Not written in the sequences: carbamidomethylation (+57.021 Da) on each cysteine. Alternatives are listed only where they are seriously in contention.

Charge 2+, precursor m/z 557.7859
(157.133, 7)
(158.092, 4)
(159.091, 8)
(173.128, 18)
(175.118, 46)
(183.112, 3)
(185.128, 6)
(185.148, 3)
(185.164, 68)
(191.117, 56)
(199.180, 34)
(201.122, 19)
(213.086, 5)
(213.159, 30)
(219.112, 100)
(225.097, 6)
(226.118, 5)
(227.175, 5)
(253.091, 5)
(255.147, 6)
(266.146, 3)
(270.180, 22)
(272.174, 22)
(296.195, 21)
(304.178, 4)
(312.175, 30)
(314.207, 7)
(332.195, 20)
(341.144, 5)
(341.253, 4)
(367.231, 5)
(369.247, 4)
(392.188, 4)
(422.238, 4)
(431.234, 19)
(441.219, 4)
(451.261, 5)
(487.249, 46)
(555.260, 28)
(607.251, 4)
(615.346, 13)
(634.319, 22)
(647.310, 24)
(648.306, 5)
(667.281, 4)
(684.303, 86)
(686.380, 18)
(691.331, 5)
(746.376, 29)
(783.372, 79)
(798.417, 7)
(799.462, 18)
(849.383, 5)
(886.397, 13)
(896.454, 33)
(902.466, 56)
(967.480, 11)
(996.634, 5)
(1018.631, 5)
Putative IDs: {"FALVENEHR": "99%"}
PTMs: none
Calculated monoisotopic mass: 1113.5567 Da
Explained intensity: 54%
Backbone bonds with an ion: 7 of 8
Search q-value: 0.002
Precursor neutral mass: 1113.557 Da
Fragment assignments:
- 157.133: AL-CO internal
- 158.092: y(1)-NH3+
- 175.118: y(1)+
- 185.128: AL internal
- 185.164: LV-CO internal
- 191.117: a(2)+
- 213.159: LV internal
- 219.112: b(2)+
- 312.175: y(2)+
- 332.195: b(3)+
- 392.188: y(6)++
- 441.219: y(3)+
- 555.260: y(4)+
- 667.281: y(5)-NH3+
- 684.303: y(5)+
- 783.372: y(6)+
- 896.454: y(7)+

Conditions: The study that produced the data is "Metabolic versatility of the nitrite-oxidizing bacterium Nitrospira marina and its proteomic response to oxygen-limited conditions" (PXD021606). The origin of the sample is Nitrospira marina Nb-295. Nitrospira marina Nb-295 genome was analysed and its physiology tested; the proteome was compared between cultures grown at atmospheric O2 (~200 µM) and O2-limiting conditions (~5.6 µM). Cells were harvested in exponential growth from replicate cultures of each treatment and analysed by shotgun proteomics with spectral counting. Sample details: strain: Nb-295; material: cells. Proteolysis: trypsin. Spectra were acquired on Q Exactive.